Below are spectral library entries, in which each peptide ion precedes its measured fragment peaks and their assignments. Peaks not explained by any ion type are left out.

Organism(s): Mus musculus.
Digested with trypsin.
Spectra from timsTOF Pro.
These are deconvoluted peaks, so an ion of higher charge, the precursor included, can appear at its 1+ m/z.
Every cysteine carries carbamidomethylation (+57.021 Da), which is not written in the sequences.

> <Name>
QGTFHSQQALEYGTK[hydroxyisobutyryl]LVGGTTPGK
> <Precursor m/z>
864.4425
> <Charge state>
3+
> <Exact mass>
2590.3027
- 301.187 [16] (y3)
- 402.236 [5] (y4)
- 503.287 [3] (y5)
- 617.326 [24] (y7)
- 716.394 [20] (y8)
- 774.857 [6] (b14^2)
- 829.477 [17] (y9)
- 979.492 [4] (b17-17^2)
- 985.437 [3] (b9)
- 1043.597 [4] (y10)
- 1137.058 [4] (b21-18^2)
- 1144.649 [3] (y11)
- 1201.681 [6] (y12)
- 1227.582 [11] (b11)
- 1364.749 [7] (y13)
- 1390.638 [10] (b12)
- 1447.667 [9] (b13)
- 1744.831 [8] (b15-18)
- 1762.840 [8] (b15)
- 1858.917 [3] (b16-17)
- 1875.928 [9] (b16)
- 1974.999 [23] (b17)
- 2032.021 [13] (b18)
- 2190.098 [7] (b20)
- 2291.134 [42] (b21)
- 2591.319 [100] (parent)
Est. probability: 90%

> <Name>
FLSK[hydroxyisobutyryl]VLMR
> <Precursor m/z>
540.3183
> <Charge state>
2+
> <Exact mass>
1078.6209
- 233.164 [5] (a2)
- 261.160 [2] (b2)
- 306.158 [2] (y2)
- 348.187 [2] (b3)
- 410.242 [8] (y6^2)
- 419.243 [17] (y3)
- 518.311 [18] (y4)
- 544.316 [2] (b4-18)
- 562.320 [1] (b4)
- 633.397 [3] (a5)
- 661.392 [4] (b5)
- 732.444 [15] (y5)
- 801.463 [4] (y6-18)
- 819.476 [100] (y6)
- 932.560 [11] (y7)
- 1079.628 [53] (parent)
Est. probability: 90%